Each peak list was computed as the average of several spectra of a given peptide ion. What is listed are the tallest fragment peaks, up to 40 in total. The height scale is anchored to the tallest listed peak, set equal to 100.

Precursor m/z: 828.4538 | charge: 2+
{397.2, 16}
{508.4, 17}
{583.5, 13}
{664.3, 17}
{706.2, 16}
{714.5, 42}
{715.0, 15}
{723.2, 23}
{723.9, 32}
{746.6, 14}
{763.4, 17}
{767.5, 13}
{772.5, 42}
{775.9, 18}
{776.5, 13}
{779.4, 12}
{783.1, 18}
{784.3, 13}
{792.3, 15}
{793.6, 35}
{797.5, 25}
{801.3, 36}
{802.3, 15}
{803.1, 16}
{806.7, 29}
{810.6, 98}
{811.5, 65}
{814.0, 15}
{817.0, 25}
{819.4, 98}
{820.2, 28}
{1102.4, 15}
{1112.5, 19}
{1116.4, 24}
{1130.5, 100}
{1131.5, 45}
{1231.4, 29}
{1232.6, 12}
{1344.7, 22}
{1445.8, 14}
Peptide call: IPTLTPEHALSVYSK
How sure: very strong
Elemental formula: C76H122N18O23
Species: Schizosaccharomyces pombe
Residues whose order the peaks leave open: I1-P2, P6-H8, A9-K15
What each peak is: 1130.5 y10+, 819.4 prec-H2O++, 1131.5 y10+ 13C, 714.5 y13-H2O++, 1231.4 y11+, 723.2 y13++, 1344.7 y12+, 1112.5 y10-H2O+, 508.4 b5-H2O+ or y9-H2O++, 397.2 y3+ or a4+, 1445.8 y13+, 767.5 y7+, 1232.6 y11+ 13C

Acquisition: Sample species: Schizosaccharomyces pombe. Fragmentation type: CID. Fragment tolerance: 0.5 m/z.